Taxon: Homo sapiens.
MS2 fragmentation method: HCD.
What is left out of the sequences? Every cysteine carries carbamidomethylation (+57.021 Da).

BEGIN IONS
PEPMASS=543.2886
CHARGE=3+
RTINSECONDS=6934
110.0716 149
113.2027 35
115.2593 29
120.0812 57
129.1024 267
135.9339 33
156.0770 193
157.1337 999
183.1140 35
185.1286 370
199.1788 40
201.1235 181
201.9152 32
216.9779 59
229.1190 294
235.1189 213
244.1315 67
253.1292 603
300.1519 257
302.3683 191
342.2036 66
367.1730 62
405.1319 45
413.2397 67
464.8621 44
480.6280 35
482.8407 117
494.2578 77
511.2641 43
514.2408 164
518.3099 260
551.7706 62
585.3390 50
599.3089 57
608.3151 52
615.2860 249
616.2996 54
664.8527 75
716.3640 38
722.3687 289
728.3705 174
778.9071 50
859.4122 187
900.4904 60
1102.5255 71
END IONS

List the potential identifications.
ALDLLDKMLTFNPH
How sure: 99%
Not ruled out: none found

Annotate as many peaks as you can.
immonium H 110.07; immonium F 120.08; y1 156.08; a2 157.13; b2 185.13; internal LD-CO 201.12; internal LD 229.12; y2-H2O 235.12; internal DK 244.13; y2 253.13; b3 300.15; internal LDL 342.20; y3 367.17; b4 413.24; y8^2 494.26; y4 514.24; y9^2 551.77; y10-H2O^2 599.31; y10^2 608.32; y5 615.29; y11^2 664.85; y12^2 722.37; y6 728.37; y13^2 778.91; y7 859.41; b8 900.49; y9 1102.53